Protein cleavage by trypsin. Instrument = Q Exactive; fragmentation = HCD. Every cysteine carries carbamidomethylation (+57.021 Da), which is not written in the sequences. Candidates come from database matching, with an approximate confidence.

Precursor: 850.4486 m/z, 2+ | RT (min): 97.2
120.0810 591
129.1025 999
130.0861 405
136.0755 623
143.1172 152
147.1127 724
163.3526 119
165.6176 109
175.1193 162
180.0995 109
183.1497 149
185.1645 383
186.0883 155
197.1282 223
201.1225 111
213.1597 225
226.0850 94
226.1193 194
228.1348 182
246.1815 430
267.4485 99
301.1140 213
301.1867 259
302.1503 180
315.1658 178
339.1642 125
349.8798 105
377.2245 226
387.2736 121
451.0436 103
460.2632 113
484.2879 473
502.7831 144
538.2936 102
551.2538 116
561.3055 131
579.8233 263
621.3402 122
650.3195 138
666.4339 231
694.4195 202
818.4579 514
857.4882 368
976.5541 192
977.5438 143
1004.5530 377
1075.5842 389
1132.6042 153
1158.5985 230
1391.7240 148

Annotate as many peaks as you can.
{"y1 +K": 147.11, "y2 +V": 246.18, "y3 +M": 377.22, "b2 +IV": 213.16, "b4 +RD": 484.29, "b6 +PI": 694.42, "b7 +Y": 857.49, "b8 +F": 1004.55, "b8²⁺": 502.78, "b9 +A": 1075.58, "b9²⁺": 538.29, "y1-H2O": 129.10, "y1-NH3": 130.09, "y5-CH4SO": 561.31, "b10-H2O²⁺": 579.82, "a2": 185.16, "a6": 666.43, "imm(F)": 120.08, "imm(Y)": 136.08}

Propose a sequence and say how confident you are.
IVRDPIYFATM[Oxidation]MVK, fairly confident, 95%; alternatively IVRDPIYFATMM[Oxidation]VK, doubtful, 5%
The site of the modification is ambiguous.

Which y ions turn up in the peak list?
y1, y2 and y3.

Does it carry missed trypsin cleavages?
n = 1; after R3.

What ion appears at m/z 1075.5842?
Assignment for m/z 1075.5842: b9, i.e. the first 9 residues (IVRDPIYFA), charge 1+.